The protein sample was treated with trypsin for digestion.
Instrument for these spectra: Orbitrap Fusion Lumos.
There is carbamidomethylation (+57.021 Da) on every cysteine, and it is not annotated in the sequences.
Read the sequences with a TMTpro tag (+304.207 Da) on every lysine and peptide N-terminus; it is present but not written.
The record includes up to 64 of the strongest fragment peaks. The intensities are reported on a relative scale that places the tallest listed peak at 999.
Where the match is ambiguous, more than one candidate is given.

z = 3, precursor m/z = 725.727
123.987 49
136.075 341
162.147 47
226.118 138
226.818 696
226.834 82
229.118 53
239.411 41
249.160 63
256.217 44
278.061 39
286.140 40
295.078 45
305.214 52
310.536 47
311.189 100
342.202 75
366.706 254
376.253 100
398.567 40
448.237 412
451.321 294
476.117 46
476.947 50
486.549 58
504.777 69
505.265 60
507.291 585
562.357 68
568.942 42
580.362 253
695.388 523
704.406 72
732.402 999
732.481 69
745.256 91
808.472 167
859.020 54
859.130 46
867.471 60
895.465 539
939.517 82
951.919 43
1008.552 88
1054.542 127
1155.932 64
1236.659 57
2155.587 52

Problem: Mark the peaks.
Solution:
451.321,y1
580.362,y2
695.388,y3
808.472,y4
939.517,y5
1054.542,y6
376.253,b1
507.291,b2
732.402,b4
895.465,b5
1008.552,b6
1236.659,b8
562.357,y2-H2O
704.406,a4
867.471,a5
226.118,internal PQ
229.118,internal LD
342.202,internal ILD
505.265,internal YILD
136.075,imm Y
305.214,intact tag

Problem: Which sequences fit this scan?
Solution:
- AMPQYILDMLDEK, 99%

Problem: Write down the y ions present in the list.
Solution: y1, y2, y3, y4, y5 and y6.